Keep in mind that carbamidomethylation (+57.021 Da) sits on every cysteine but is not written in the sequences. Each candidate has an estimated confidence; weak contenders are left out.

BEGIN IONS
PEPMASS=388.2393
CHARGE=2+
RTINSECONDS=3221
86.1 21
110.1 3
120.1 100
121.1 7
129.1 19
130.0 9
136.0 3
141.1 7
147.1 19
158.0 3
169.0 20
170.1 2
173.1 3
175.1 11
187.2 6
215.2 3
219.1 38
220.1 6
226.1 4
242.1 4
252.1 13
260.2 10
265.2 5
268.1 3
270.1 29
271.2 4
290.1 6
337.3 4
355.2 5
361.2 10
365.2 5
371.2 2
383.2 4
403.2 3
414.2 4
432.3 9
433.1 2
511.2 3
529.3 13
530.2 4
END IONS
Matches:
1) FVPATLK, very high
Modifications: none
Theoretical neutral mass: 774.4640 Da
Explained intensity: 36%
Protein match: Antigen 43 (flu, P39180)
Location: 594-600
Taxon: Escherichia coli
Order taken from the database: F1-V2
Annotation: {"y1": 147.1, "y2": 260.2, "y3": 361.2, "y4": 432.3, "y5": 529.3, "y1-H2O": 129.1, "y2-H2O": 242.1, "y4-H2O": 414.2, "y5-H2O": 511.2, "a2": 219.1, "imm. L/I": 86.1, "y4 M+1": 433.1, "y5 M+1": 530.2}

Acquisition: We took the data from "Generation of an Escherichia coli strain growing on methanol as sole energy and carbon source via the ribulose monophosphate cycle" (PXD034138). Material from Escherichia coli was analysed. Sample details: material: cells. Digestion was done with trypsin. Recorded on Orbitrap Fusion Lumos. MS2 resolution: low (0.5 m/z tolerance).